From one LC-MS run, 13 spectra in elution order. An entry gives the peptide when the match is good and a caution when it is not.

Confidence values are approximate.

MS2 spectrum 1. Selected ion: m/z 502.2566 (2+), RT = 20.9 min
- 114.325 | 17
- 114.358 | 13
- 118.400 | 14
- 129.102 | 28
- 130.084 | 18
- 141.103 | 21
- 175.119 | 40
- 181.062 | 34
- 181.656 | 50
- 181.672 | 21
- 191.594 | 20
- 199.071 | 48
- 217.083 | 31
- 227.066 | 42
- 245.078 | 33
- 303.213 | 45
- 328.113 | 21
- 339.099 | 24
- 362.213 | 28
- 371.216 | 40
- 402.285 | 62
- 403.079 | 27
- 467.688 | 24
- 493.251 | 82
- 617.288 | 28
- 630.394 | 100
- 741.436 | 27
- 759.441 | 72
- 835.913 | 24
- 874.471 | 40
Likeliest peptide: EDEEVVRK
Confidence in the match: 0.99
Could also be: none found
PTMs: none
Precursor mass error: +0.5 ppm
Intensity explained: 56%
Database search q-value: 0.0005
Interpreted peaks: y5 630.394 | precursor-H2O++ 493.251 | y6 759.441 | y3 402.285 | y2 303.213 | b2-H2O 227.066 | y6-H2O++ 371.216 | y7 874.471 | b2 245.078 | a2 217.083 | y1-H2O 129.102 | y6-H2O 741.436

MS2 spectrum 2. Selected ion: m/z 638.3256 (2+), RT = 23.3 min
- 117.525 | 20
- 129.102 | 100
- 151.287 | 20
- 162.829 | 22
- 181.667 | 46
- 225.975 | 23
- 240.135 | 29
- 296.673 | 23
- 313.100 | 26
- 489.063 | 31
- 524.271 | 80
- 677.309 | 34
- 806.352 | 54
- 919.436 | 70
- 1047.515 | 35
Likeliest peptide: VEKLESEQGEK
Confidence in the match: 0.90
Could also be: none found
PTMs: none
Precursor mass error: +1.0 ppm
Intensity explained: 55%
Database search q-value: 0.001
Interpreted peaks: y1-H2O 129.102 | y9++ 524.271 | y8 919.436 | y7 806.352 | y6 677.309

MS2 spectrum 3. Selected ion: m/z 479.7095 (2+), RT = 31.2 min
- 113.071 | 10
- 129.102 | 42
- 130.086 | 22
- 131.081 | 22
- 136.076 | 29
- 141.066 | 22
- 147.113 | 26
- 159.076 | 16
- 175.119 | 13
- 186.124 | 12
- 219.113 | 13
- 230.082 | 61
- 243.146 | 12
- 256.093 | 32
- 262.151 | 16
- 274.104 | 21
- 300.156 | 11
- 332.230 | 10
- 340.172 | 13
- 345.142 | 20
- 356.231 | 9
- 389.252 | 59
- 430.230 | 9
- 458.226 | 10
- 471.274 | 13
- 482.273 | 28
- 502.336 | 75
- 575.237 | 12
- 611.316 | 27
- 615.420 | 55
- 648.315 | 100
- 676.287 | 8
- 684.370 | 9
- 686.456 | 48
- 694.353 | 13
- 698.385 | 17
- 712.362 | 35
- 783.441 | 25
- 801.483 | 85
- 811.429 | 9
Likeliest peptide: YM(ox)PSGMTR
Confidence in the match: 0.90
Could also be: none found
PTMs: oxidation on M2
Precursor mass error: -0.4 ppm
Intensity explained: 13%
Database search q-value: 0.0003
Interpreted peaks: y6 648.315 | Imm-Y 136.076 | y1 175.119
Probably co-isolated: GTDALIGGKK [z=2] - y1 147.113 | b2 159.076 | b3 274.104 | y3 332.230 | b4 345.142 | y4 389.252 | b5 458.226 | y5 502.336 | y6 615.420 | y7 686.456 | y8 801.483

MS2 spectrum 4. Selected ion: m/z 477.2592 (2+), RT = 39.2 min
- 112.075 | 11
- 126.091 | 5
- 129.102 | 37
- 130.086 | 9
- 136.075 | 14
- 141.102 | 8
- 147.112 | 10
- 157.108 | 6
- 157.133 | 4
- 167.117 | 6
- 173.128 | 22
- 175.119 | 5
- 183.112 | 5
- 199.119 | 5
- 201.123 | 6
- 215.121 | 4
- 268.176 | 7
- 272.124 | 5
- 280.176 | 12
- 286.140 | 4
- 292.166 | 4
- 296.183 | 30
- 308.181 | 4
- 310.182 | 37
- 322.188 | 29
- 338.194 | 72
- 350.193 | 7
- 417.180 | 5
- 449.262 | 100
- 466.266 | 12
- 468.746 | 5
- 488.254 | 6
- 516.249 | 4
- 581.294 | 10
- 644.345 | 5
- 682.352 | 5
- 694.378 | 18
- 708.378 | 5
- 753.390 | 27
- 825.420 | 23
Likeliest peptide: KMIDGVYK
Confidence in the match: 0.99
Could also be: none found
PTMs: none
Precursor mass error: -1.4 ppm
Intensity explained: 28%
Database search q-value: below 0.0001
Interpreted peaks: y1-H2O 129.102 | y7 825.420 | y6 694.378 | Imm-Y 136.075 | y4 466.266 | y5 581.294 | y1 147.112 | y1-NH3 130.086 | b4 488.254 | precursor-NH3++ 468.746 | b6 644.345 | internal DGV 272.124 | internal MIDG 417.180 | internal IDG 286.140 | y2-H2O 292.166

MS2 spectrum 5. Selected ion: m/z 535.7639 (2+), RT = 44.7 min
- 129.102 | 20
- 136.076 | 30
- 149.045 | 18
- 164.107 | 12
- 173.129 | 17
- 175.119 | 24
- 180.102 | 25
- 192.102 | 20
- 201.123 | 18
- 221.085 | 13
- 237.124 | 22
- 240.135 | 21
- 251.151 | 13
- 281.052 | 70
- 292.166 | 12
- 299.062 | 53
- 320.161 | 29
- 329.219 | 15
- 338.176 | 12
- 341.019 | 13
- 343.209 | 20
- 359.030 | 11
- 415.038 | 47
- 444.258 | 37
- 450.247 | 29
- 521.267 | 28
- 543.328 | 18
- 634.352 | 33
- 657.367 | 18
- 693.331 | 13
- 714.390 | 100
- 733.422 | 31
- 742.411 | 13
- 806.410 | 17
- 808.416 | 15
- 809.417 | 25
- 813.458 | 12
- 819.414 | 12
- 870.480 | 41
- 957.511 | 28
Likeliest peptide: YTLVDM(ox)ANK
Confidence in the match: 0.90
Could also be: none found
PTMs: oxidation on M6
Precursor mass error: +1.7 ppm
Intensity explained: 12%
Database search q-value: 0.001
Interpreted peaks: Imm-Y 136.076 | a2 237.124 | y1-H2O 129.102 | y7 806.410 | y6 693.331 | y7-CH4SO 742.411

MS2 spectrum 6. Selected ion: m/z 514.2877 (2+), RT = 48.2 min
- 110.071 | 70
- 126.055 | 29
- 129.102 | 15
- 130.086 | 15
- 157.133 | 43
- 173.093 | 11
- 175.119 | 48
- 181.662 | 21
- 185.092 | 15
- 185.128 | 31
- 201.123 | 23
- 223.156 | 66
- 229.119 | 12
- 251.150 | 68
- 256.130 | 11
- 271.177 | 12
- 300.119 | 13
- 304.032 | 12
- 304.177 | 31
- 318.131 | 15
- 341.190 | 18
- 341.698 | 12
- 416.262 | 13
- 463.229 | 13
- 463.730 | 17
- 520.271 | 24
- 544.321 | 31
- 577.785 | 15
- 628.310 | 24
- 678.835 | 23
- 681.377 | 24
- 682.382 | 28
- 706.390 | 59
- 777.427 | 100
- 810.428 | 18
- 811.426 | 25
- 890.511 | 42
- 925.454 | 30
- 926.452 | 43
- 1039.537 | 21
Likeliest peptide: HLAPSALYR
Confidence in the match: 0.99
Could also be: none found
PTMs: none
Precursor mass error: -0.2 ppm
Intensity explained: 45%
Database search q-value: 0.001
Interpreted peaks: y7 777.427 | Imm-H 110.071 | b2 251.150 | a2 223.156 | y6 706.390 | y1 175.119 | y8 890.511 | b3-H2O 304.177 | internal PS 185.092 | internal APS 256.130
Probably co-isolated: LATTDIDEHQQLR [z=3] - b2 185.128 | y3 416.262 | y4 544.321 | y5 681.377 | y6 810.428 | y7 925.454

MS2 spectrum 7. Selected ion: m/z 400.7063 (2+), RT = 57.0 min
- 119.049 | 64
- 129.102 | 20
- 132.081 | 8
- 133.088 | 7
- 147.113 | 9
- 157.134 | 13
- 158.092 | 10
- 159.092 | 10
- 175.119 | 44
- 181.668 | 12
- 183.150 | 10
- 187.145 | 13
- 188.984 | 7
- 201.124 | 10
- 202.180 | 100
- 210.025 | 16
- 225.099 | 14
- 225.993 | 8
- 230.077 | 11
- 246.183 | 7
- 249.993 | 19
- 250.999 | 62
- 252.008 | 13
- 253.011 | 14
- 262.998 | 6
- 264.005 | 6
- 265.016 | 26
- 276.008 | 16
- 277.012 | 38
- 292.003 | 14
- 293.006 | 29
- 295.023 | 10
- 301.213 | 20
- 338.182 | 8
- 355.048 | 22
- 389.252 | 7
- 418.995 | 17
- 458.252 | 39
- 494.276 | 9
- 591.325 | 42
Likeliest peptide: GGDIPWR
Confidence in the match: 0.55
Could also be: something else (0.45)
Interpreted peaks: y1 175.119 | y3 458.252 | b3 230.077 | y1-NH3 158.092 | Imm-W 159.092

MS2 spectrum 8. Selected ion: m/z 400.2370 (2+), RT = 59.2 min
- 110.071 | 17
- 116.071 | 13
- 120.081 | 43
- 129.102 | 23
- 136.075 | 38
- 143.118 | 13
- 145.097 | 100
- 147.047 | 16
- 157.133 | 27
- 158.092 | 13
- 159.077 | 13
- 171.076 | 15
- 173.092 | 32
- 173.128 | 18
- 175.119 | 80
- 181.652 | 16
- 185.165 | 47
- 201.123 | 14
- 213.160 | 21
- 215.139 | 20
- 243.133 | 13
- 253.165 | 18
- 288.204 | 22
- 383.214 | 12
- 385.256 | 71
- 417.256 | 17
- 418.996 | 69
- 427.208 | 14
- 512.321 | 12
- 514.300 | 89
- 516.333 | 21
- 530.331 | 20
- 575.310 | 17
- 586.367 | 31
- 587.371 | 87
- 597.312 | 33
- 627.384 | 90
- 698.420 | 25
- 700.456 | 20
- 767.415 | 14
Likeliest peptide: TAIELRP
Confidence in the match: 0.99
Could also be: none found
PTMs: none
Precursor mass error: -0.6 ppm
Intensity explained: 34%
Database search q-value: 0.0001
Interpreted peaks: a2 145.097 | y5 627.384 | y4 514.300 | y3 385.256 | b2 173.092 | y6 698.420 | y1 116.071 | internal IELR 512.321

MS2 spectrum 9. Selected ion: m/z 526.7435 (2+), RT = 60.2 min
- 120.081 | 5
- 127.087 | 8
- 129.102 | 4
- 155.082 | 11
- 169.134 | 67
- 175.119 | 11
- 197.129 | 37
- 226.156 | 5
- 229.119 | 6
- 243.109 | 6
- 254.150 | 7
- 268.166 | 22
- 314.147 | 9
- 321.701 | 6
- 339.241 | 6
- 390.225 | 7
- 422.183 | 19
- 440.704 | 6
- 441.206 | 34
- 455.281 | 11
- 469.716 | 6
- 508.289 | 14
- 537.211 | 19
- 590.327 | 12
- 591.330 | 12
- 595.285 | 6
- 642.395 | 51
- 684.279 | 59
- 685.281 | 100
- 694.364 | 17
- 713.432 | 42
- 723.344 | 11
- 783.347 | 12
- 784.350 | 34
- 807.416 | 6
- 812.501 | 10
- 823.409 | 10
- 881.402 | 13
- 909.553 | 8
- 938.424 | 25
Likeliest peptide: DNEWYVAR
Confidence in the match: 0.90
Could also be: none found
PTMs: none
Precursor mass error: +0.1 ppm
Intensity explained: 7%
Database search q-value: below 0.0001
Interpreted peaks: y5 694.364 | y4 508.289 | y1 175.119 | y6 823.409
Probably co-isolated: AAPVAPVLSAR [z=2] - y6 642.395 | y7 713.432 | y8 812.501 | y9 909.553

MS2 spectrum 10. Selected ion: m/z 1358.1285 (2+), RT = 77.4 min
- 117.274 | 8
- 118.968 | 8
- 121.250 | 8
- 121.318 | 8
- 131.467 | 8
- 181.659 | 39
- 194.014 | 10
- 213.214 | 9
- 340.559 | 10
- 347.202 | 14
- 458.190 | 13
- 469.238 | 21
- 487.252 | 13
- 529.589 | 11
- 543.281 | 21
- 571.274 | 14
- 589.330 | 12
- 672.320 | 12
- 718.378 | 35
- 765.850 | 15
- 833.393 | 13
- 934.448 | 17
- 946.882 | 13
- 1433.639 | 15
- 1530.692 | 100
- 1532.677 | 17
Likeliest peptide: ADIDGVTGSAGLQPGPSEETDEELTAR
Confidence in the match: 0.90
Could also be: none found
PTMs: none
Precursor mass error: -3.5 ppm
Intensity explained: 58%
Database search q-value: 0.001
Interpreted peaks: y14 1530.692 | y6 718.378 | a6 543.281 | y8 934.448 | y13 1433.639 | y14++ 765.850 | b6 571.274 | y3 347.202 | y7 833.393 | y5 589.330 | b7 672.320

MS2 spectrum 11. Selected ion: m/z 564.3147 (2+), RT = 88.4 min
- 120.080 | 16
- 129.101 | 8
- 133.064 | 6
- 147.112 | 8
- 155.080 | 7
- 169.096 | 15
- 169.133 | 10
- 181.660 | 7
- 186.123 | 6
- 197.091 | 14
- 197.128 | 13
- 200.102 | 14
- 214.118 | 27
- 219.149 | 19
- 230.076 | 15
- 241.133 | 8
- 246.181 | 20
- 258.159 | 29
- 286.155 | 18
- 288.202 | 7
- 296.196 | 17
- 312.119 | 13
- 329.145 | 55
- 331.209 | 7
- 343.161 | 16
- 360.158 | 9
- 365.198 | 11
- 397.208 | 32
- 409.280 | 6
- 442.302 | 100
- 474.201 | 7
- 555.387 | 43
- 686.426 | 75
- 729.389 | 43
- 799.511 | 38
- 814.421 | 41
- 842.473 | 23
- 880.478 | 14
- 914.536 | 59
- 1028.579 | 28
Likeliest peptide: WVLPVSDGVR
Confidence in the match: 0.90
Could also be: none found
PTMs: none
Precursor mass error: +1.2 ppm
Intensity explained: 14%
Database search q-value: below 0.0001
Interpreted peaks: y7 729.389 | a2 258.159 | y8 842.473 | b2 286.155 | y7++ 365.198 | y3 331.209
Probably co-isolated: VNDLMLPVVK [z=2] - y1 147.112 | b2 214.118 | y2 246.181 | b3 329.145 | y4 442.302 | y5 555.387 | y6 686.426 | y7 799.511 | y8 914.536 | y9 1028.579

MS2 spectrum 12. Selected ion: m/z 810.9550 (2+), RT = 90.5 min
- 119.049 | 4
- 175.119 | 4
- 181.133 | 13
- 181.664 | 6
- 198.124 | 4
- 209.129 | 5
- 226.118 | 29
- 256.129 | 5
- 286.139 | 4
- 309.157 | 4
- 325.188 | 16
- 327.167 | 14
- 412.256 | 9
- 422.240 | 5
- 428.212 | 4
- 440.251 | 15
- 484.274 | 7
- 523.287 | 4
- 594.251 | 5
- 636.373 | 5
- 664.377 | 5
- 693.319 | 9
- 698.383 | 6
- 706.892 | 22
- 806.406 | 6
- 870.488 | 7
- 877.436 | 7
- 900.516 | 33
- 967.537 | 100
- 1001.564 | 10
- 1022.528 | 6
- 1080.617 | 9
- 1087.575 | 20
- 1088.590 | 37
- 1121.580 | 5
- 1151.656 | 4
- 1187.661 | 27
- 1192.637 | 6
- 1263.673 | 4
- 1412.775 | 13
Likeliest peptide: LTPGTALPPPTGVFPR
Confidence in the match: 0.90
Could also be: none found
PTMs: none
Precursor mass error: -5.0 ppm
Intensity explained: 35%
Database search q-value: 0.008
Interpreted peaks: y9 967.537 | internal PGTAL 440.251 | internal PGTA 327.167 | y10 1080.617 | y8 870.488 | y9++ 484.274 | internal TPG 256.129 | b7-H2O 636.373 | y1 175.119 | b6-H2O 523.287 | y11 1151.656
Probably co-isolated: GDLAAAVDKDGTAFLR [z=2] - b3 286.139 | b5 428.212 | y6 664.377 | y9 1022.528 | y11 1192.637 | y12 1263.673

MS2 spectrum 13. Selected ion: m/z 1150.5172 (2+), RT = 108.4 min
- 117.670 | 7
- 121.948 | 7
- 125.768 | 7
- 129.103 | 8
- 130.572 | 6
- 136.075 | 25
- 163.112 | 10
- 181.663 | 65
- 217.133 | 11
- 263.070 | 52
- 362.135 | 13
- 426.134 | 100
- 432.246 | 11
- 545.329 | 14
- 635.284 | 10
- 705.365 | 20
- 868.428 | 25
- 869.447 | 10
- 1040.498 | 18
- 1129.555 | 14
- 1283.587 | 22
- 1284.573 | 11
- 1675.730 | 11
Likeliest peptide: M(ox)DYLSPFFNETAYC(cam)LGVEK
Confidence in the match: 0.90
Could also be: none found
PTMs: oxidation on M1 and carbamidomethylation on C14
Precursor mass error: +0.9 ppm
Intensity explained: 67%
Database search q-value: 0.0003
Interpreted peaks: b3 426.134 | b2 263.070 | y7 868.428 | Imm-Y 136.075 | y11 1283.587 | y6 705.365 | y9 1040.498 | y5 545.329 | b3-CH4SO 362.135 | y4 432.246 | internal PFFNE 635.284 | y1-H2O 129.103

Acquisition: Origin (species): Mycobacterium tuberculosis H37Rv. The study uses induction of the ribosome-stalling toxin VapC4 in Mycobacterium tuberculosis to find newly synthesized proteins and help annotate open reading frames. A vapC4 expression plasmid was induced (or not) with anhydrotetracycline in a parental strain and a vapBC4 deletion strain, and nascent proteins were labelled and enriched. The digesting enzyme was trypsin. MS/MS acquired on Orbitrap Eclipse.